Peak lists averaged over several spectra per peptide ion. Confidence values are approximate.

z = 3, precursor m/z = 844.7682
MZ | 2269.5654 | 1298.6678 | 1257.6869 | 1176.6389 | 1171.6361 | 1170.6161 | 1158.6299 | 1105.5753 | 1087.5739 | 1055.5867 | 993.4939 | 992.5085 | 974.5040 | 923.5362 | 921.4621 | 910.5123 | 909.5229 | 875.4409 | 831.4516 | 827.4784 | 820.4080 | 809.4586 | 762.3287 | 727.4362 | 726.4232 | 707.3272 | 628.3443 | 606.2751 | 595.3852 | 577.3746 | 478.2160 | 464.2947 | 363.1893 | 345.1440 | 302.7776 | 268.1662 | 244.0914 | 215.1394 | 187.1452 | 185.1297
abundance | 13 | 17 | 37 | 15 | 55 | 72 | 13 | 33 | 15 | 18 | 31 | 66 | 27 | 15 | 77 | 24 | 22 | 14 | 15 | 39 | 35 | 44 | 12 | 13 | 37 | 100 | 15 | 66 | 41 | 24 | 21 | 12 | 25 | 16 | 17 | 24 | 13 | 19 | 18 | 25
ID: [Carbamidomethyl]-LPLTLMTLDDWALATITGADSEK
Probability: 99%
PTMs: carbamidomethylation on the N-terminus
Monoisotopic mass: 2531.2829 Da
Share of listed intensity explained: 81%
Protein: tRNA-modifying protein YgfZ (ygfZ, P0ADE8)
Taxon: Escherichia coli
Peaks accounted for: 185.1297 is int. AL, 187.1452 is int. LT-CO, 215.1394 is int. LT, 244.0914 is int. GAD, 268.1662 is b_2, 345.1440 is int. TGAD, 363.1893 is y_3, 464.2947 is b_4-H2O, 478.2160 is y_4, 577.3746 is b_5-H2O, 595.3852 is b_5, 606.2751 is y_6, 707.3272 is y_7, 726.4232 is b_6, 727.4362 is b_6 M+1, 809.4586 is b_7-H2O, 820.4080 is y_8, 827.4784 is b_7, 921.4621 is y_9, 974.5040 is y_10-H2O, 992.5085 is y_10, 1055.5867 is b_9, 1087.5739 is y_11-H2O, 1105.5753 is y_11, 1158.6299 is y_12-H2O, 1170.6161 is b_10, 1171.6361 is b_10 M+1, 1176.6389 is y_12

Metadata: The sample under study is from Escherichia coli. Fragmentation = HCD.